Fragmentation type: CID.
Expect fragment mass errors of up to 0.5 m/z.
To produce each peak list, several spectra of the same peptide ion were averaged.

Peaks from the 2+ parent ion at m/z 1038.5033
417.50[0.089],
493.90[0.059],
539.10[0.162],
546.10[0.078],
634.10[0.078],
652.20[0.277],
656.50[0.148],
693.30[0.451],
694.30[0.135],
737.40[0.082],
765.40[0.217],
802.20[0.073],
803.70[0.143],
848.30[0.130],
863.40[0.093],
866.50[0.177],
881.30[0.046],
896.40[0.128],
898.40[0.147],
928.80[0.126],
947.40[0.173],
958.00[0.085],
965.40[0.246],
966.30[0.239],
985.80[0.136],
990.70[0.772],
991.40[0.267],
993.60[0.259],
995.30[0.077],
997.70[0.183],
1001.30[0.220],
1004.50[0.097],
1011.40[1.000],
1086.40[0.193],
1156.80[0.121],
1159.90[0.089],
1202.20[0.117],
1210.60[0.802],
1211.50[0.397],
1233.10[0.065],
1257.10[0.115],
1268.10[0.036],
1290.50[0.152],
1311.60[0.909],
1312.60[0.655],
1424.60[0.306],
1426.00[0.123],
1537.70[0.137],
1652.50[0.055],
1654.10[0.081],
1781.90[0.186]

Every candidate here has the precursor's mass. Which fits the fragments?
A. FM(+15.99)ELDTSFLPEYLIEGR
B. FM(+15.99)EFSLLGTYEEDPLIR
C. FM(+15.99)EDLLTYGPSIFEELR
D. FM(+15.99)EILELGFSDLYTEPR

It is C, FM(+15.99)EDLLTYGPSIFEELR.

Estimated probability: 99%
Marked peaks:
- b4, 539.10
- y4, 546.10
- b5-18, 634.10
- b5, 652.20
- y11^2+, 656.50
- y5, 693.30
- y5 M+1, 694.30
- a6, 737.40
- b6, 765.40
- b7-18, 848.30
- b7, 866.50
- y16^2+, 965.40
- y8, 990.70
- b8-18, 1011.40
- b9, 1086.40
- y10, 1210.60
- y10 M+1, 1211.50
- y11, 1311.60
- y11 M+1, 1312.60
- y12, 1424.60
- y13, 1537.70
- y15, 1781.90